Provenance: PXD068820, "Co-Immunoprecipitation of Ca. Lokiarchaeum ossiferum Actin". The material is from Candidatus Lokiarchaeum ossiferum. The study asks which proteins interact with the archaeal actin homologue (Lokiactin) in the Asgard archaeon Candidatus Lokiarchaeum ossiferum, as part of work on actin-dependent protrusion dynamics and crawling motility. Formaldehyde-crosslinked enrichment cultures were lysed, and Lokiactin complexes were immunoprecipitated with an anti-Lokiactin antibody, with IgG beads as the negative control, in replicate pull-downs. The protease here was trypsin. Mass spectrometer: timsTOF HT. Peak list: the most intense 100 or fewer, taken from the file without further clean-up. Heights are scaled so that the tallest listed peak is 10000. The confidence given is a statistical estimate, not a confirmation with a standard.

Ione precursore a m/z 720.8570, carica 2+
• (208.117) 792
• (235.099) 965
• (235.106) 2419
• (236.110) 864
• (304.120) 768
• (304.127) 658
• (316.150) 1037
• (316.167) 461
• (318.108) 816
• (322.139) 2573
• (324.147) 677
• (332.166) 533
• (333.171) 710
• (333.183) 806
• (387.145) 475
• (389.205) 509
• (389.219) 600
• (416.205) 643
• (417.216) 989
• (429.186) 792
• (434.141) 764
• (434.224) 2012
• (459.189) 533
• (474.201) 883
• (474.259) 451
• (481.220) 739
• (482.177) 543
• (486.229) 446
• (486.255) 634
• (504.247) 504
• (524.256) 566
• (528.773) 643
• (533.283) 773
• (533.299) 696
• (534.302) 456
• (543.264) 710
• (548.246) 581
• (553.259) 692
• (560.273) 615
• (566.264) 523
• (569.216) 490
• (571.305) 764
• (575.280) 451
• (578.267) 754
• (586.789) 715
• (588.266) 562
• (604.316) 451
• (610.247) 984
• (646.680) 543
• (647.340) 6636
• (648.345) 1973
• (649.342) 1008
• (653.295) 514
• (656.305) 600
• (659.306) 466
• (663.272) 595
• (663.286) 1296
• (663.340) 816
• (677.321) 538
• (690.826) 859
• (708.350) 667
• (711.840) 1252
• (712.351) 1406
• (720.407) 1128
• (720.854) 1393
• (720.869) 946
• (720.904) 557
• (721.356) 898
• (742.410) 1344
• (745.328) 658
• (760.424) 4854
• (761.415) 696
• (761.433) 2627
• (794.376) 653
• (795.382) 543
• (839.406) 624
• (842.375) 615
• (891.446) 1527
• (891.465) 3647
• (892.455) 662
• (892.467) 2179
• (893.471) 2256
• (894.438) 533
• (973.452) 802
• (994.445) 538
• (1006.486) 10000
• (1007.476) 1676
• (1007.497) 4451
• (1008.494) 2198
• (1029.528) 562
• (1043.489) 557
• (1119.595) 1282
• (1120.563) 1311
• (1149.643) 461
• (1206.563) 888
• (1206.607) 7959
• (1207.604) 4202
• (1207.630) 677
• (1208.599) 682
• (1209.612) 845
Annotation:
333.171  y3 +DAK
434.224  y4 +T
533.299  y5 +V
647.340  y6 +N
760.424  y7 +I
891.465  y8 +M
1006.486  y9 +D
1206.607  y11 +SI
235.106  b2 +AY
322.139  b3 +S
794.376  b7
1007.476  b9 +NV
316.150  y3-17
742.410  y7-18
304.127  b3-18
417.216  b4-18
663.286  b6-18
711.840  precursor-18^2
712.351  precursor-17^2
720.854  precursor^2
474.201  int(DMIN)
236.110  b2 M+1
534.302  y5 M+1
648.345  y6 M+1
721.356  precursor^2 M+1
761.433  y7 M+1
795.382  b7 M+1
892.467  y8 M+1
893.471  y8 M+2
1007.497  y9 M+1
1008.494  y9 M+2
1207.604  y11 M+1
1208.599  y11 M+2
1209.612  y11 M+3
Shortlist:
1. AYSIDMINVTDAK (prob. 0.99)
Chemical formula: C62H101N15O22S
Calculated mass: 1439.6966 Da
Source protein: Small ribosomal subunit protein eS8 (rps8e, A0ABY6HYK7)
Protein's organism: Candidatus Lokiarchaeum
Measured neutral mass: 1439.699 Da
Stretches of unproven order: A1-Y2, D11-K13